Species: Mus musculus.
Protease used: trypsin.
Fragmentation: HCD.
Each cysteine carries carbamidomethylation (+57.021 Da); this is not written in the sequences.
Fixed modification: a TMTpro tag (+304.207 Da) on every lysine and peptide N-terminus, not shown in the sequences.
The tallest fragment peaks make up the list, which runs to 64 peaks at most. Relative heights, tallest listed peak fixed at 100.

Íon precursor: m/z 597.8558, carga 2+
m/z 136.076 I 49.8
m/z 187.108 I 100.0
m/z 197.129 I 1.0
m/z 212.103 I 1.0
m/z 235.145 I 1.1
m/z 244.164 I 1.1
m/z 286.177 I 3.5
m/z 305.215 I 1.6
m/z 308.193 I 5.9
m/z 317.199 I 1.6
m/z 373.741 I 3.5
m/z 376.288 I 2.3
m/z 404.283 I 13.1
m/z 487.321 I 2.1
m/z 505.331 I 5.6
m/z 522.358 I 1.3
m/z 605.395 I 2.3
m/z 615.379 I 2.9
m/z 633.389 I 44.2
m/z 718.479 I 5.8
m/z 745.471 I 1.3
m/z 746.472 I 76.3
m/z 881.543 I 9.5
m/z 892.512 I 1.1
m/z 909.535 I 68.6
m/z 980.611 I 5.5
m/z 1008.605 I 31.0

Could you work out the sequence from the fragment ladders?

From precursor m/z 597.8558 and charge 2+, the neutral mass comes to 1193.697 Da.

b series | from N-terminus | start H+ (1.007):
b1 404.283: +403.276 = V with the terminal +304.21
b2 505.331: +101.048 = T
b3 633.389: +128.058 = Q
b4 746.472: +113.083 = L/I
b5 909.535: +163.063 = Y
b6 1008.605: +99.070 = V
MH+ minus water minus the last b ion: 168.09 = possibly A + P

That gives VTQLYV[168.09 Da]; these steps do not settle the rest. L is written for L/I.

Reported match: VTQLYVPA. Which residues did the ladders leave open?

168.09 Da is PA, whose residues add up to 168.090.
Whole peptide: calculated 1193.698 Da, measured 1193.697.

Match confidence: 99%
Identified fragments: 136.076 [immonium Y], 187.108 [y2], 197.129 [int. VP], 286.177 [y3], 305.215 [cleaved tag], 376.288 [a1], 404.283 [b1], 487.321 [b2-H2O], 505.331 [b2], 605.395 [a3], 615.379 [b3-H2O], 633.389 [b3], 718.479 [a4], 746.472 [b4], 881.543 [a5], 892.512 [b5-NH3], 909.535 [b5], 980.611 [a6], 1008.605 [b6]